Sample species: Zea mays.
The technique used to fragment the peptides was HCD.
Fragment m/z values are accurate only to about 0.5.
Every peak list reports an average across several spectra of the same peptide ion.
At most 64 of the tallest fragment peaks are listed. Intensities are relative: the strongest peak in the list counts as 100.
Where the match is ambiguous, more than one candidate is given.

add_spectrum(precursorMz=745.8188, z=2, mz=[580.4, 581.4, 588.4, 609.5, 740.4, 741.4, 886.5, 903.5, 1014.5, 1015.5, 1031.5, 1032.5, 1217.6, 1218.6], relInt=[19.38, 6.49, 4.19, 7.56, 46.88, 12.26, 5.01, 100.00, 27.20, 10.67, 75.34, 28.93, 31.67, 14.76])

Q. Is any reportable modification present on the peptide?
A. Yes, it is modified: carbamidomethylation on C7.

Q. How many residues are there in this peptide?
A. It has 11 residues.

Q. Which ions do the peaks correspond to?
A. 903.5 y6 | 1031.5 y7 | 740.4 y5 | 1217.6 y8 | 1032.5 y7 iso1 | 1014.5 y7-NH3 | 580.4 y4 | 1218.6 y8 iso1 | 741.4 y5 iso1 | 1015.5 y7-NH3 iso1 | 609.5 y8^2 | 581.4 y4 iso1 | 886.5 y6-NH3 | 588.4 b5

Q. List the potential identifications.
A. AAMWQYC[+57.0215]YNQR (99%)

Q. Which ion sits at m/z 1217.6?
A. Peak m/z 1217.6 -> y8: the last 8 residues (WQYCYNQR), charge 1+.

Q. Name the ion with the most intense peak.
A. The signal at m/z 903.5 corresponds to y6, namely the last 6 residues (YCYNQR), charge 1+.